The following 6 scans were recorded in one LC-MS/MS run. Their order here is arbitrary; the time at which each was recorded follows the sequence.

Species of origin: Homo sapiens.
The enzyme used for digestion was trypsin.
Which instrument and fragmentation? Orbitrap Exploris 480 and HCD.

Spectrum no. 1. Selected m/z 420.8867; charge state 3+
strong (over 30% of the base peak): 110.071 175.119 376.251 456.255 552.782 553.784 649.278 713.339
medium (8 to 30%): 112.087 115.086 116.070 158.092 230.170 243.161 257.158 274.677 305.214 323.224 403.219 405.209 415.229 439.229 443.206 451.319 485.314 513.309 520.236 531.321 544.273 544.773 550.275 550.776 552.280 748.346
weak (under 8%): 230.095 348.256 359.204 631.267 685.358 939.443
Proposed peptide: [TMTpro]-AHVEN[Deamidated]TER 0.99
Assignments: immonium H = 110.07; b1 = 376.25; y1 = 175.12; y5 = 649.28; b2 = 513.31; y6 = 748.35; y3 = 405.21; b2 2+ = 257.16; tag ion = 305.21; immonium R-NH3 = 112.09; y4 = 520.24; y1-NH3 = 158.09; a2 = 485.31; y7 2+ = 443.21; y5-H2O = 631.27; a1 = 348.26
Retention time: 21.4 min

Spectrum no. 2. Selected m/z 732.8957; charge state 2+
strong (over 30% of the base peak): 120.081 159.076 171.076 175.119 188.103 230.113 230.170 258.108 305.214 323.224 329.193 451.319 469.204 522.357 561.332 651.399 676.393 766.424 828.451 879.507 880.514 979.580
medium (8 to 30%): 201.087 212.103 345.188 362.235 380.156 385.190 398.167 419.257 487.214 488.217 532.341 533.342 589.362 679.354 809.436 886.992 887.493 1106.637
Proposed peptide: TGAEGAVLDEAK[TMTpro] 0.99
Assignments: y1 = 451.32; y4 = 766.42; y5 = 879.51; y2 = 522.36; tag ion = 305.21; y3 = 651.40; b6-H2O = 469.20; b3 = 230.11; b2 = 159.08; internal-GAE = 258.11; b5-H2O = 398.17; y8 = 1106.64; b6 = 487.21; b3-H2O = 212.10
Retention time: 51.9 min

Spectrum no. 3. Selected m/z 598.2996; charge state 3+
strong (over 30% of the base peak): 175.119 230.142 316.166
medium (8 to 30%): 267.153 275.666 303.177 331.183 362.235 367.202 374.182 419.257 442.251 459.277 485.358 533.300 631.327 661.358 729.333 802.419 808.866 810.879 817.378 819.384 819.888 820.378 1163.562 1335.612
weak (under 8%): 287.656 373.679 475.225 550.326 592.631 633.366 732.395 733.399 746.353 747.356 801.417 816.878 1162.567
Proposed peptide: [TMTpro]-GGNQASVEN[Deamidated]GN[Deamidated]AGRR 0.99
Assignments: y4 2+ = 230.14; y6 2+ = 316.17; y1 = 175.12; y4 = 459.28; y6 = 631.33; b4 = 661.36; b3 = 533.30; b1 = 362.24; b2 = 419.26; y4-NH3 = 442.25; y7-NH3 = 729.33; y5 2+ = 287.66; y7 2+ = 373.68; a4 = 633.37; y7 = 746.35; b5 = 732.40; b9 = 1162.57; b6-H2O = 801.42
Retention time: 23.3 min

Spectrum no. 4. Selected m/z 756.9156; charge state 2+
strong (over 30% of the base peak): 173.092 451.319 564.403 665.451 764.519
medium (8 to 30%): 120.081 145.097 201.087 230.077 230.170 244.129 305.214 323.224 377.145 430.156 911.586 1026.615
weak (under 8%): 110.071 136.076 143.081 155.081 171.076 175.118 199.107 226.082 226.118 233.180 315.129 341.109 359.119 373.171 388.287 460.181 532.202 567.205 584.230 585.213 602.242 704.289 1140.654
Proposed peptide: TAAENDFVTLK[TMTpro] 0.99
Assignments: y3 = 665.45; y1 = 451.32; y4 = 764.52; y2 = 564.40; b2 = 173.09; a2 = 145.10; y5 = 911.59; b3 = 244.13; internal-AE = 201.09; immonium F = 120.08; internal-AEND = 430.16; tag ion = 305.21; internal-NDF = 377.15; y6 = 1026.62; internal-ND = 230.08; internal-END = 359.12; b6-NH3 = 585.21; y7 = 1140.65; b4 = 373.17; internal-AEN = 315.13; b6 = 602.24; internal-END-H2O = 341.11; b3-H2O = 226.12; b6-H2O = 584.23; internal-AA = 143.08; b2-H2O = 155.08
Retention time: 69.0 min

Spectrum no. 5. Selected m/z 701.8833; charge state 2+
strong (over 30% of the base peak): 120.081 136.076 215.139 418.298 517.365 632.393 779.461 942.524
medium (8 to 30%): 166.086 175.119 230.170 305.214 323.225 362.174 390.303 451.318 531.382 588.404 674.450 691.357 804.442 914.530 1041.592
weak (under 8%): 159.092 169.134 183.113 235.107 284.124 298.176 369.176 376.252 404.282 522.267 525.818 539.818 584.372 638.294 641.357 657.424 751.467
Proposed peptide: [TMTpro]-LVDFYVM[Oxidation]PV 0.99
Assignments: y2 = 215.14; b4 = 779.46; immonium Y = 136.08; b5 = 942.52; immonium F = 120.08; b1 = 418.30; b3 = 632.39; b2 = 517.37; a5 = 914.53; tag ion = 305.21; b6 = 1041.59; a1 = 390.30; y3 = 362.17; y3-CH4SO = 298.18; a4 = 751.47
Retention time: 105.2 min

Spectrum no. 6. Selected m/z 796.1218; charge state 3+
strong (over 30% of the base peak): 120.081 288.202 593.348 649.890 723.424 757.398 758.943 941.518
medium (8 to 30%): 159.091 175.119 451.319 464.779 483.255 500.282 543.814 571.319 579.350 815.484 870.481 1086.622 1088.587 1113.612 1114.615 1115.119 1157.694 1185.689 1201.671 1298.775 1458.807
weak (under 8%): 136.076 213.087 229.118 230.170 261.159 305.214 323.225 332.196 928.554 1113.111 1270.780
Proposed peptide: [TMTpro]-IRPAADTGVLFALWAPDLR 0.99
Assignments: y2 = 288.20; b10 2+ = 649.89; b9 2+ = 593.35; b12 2+ = 758.94; b11 2+ = 723.42; y6 = 757.40; immonium F = 120.08; y8 = 941.52; y1 = 175.12; y9 = 1088.59; y7 = 870.48; b6 2+ = 464.78; immonium W = 159.09; y5 = 571.32; b8 2+ = 543.81; y4 = 500.28; b9 = 1185.69; a9 = 1157.69; y4-NH3 = 483.26; y13 = 1458.81; b10 = 1298.78; y10 = 1201.67; b8 = 1086.62; b13 2+ = 815.48; a10 = 1270.78; internal-PD = 213.09; b6 = 928.55; tag ion = 305.21; internal-DL = 229.12; internal-LFA = 332.20; internal-LF = 261.16
Retention time: 103.6 min